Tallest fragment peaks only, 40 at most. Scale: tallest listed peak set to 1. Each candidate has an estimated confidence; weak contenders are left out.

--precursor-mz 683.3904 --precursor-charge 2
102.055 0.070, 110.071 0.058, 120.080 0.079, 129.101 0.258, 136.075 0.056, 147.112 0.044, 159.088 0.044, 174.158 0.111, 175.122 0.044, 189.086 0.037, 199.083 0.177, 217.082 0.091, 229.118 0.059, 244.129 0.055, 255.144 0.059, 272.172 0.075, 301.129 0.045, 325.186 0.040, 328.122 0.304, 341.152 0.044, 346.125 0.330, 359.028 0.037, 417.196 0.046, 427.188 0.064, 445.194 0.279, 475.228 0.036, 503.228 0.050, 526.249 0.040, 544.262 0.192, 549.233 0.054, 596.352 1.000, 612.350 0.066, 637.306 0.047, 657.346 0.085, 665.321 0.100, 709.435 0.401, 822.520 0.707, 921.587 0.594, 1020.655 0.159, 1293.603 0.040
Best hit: DTEVVLIPAGVPR
Reliability: almost certain, 99%
Close rivals: none close
PTMs: none
Elemental formula: C61H104N16O19
Calculated mass: 1364.7664 Da
Share of listed intensity explained: 70%
Cleavages seen: 7 of 12
Precursor neutral mass: 1364.766 Da
Stretches of unproven order: D1-T2, P8-V11, P12-R13
Peak identities: 102.055 = E immonium, 189.086 = a2, 217.082 = b2, 229.118 = int(EV), 255.144 = y2-NH3, 272.172 = y2, 325.186 = int(PAGV), 346.125 = b3, 417.196 = a4, 445.194 = b4, 526.249 = b5-H2O, 544.262 = b5, 596.352 = y6, 657.346 = b6, 709.435 = y7, 822.520 = y8, 921.587 = y9, 1020.655 = y10

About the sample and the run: enzyme=trypsin.